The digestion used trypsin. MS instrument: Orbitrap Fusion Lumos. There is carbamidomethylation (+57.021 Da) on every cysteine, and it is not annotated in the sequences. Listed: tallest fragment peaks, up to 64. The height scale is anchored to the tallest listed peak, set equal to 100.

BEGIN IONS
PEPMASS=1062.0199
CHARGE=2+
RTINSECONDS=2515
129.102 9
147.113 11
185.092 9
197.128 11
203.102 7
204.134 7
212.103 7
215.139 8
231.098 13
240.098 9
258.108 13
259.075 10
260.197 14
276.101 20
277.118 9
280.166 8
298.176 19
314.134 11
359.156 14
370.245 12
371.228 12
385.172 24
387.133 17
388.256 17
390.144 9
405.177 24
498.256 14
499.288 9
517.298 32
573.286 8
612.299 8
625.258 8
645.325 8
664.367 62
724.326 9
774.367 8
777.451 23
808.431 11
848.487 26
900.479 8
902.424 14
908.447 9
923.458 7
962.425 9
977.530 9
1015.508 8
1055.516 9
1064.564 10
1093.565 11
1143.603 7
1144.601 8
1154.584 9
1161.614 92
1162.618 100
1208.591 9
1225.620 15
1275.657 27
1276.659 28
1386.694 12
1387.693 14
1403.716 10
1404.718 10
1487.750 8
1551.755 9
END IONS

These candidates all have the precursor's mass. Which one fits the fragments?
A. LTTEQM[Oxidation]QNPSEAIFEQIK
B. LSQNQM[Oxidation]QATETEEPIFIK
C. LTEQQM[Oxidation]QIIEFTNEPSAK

(A)
b and y ion matches: 15 for A, 2 for B and 3 for C.

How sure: 99%
Interpreted peaks: {"y10 13C": 1162.62, "y10": 1161.61, "y5": 664.37, "y4": 517.30, "y11 13C": 1276.66, "y11": 1275.66, "y7": 848.49, "int(PSEA)": 385.17, "int(FEQ)": 405.18, "y6": 777.45, "int(QM[Oxidation])": 276.10, "b3-H2O": 298.18, "y3": 388.26, "int(TEQ)": 359.16, "int(PSEAI)": 498.26, "y2": 260.20, "y12-NH3 13C": 1387.69, "int(TE)": 231.10, "int(EQ)": 258.11, "y3-H2O": 370.25, "y3-NH3": 371.23, "y12-NH3": 1386.69, "int(PSE)": 314.13, "b2-H2O": 197.13, "y1": 147.11, "y12 13C": 1404.72, "y9": 1064.56, "y12": 1403.72, "int(PS)": 185.09, "y8": 977.53, "y1-H2O": 129.10, "int(EQ-H2O)": 240.10, "b8": 962.43, "int(FE)": 277.12, "y4-H2O": 499.29, "int(M[Oxidation]QN)": 390.14, "b2": 215.14, "b5": 573.29, "y10-H2O 13C": 1144.60, "int(PSEAIF)": 645.33, "int(NP)": 212.10, "int(TT)": 203.10, "y10-H2O": 1143.60}